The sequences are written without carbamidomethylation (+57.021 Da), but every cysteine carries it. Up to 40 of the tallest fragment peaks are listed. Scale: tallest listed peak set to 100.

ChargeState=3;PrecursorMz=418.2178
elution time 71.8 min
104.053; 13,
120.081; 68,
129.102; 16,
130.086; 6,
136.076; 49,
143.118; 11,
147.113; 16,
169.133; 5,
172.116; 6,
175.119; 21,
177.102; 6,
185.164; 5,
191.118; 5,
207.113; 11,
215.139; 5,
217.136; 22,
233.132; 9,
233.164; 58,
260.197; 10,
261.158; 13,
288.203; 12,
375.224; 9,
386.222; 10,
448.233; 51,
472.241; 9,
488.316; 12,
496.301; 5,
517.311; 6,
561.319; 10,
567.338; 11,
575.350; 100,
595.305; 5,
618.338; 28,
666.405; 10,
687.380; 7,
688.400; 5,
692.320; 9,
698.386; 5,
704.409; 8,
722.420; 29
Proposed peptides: {"DKEVYGICLR": "99%"}
Modified residues: only the fixed ones; Elemental formula: C54H89N15O17S; Theoretical neutral mass: 1251.6282 Da; Error: +2.7 ppm; Cleavages seen: 6 of 9; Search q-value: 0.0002; Observed mass: 1251.632 Da; Order taken from the database: D1-V4
Explained peaks:
- 175.119: y1
- 288.203: y2
- 448.233: y3
- 561.319: y4
- 618.338: y5
- 472.241: b4
- 692.320: b6
- 136.076: Imm-Y

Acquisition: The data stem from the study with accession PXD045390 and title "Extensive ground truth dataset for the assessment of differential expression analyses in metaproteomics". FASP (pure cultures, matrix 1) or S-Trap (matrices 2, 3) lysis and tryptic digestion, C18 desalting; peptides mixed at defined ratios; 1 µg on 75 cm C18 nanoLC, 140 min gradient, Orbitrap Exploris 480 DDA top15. The enzyme used for digestion was trypsin. Run on Orbitrap Exploris 480, fragmented with HCD.